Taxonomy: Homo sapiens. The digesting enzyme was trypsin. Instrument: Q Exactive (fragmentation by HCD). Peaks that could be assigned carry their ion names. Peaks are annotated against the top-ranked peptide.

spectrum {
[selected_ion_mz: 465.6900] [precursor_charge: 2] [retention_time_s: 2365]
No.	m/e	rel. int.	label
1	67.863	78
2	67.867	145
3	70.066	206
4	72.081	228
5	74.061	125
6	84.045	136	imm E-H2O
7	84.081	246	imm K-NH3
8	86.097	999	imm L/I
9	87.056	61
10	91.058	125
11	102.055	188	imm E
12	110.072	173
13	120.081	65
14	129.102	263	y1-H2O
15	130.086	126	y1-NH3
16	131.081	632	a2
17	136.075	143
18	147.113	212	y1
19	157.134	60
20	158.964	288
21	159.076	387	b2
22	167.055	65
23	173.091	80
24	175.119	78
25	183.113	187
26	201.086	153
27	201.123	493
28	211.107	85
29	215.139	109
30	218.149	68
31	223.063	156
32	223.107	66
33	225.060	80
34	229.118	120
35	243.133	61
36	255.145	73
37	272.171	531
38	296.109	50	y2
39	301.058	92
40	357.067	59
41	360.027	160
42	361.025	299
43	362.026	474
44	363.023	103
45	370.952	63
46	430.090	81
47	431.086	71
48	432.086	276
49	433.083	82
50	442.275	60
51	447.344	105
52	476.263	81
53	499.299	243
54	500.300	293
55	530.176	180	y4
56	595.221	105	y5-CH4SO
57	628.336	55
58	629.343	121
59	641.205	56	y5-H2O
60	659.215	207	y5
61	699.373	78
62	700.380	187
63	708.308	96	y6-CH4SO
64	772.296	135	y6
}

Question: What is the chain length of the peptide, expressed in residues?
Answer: 8 amino acid residues.

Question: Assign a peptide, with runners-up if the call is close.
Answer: SALESM[+15.9949]C[+45.9877]K
Estimated probability: 0.99
Competing matches: none close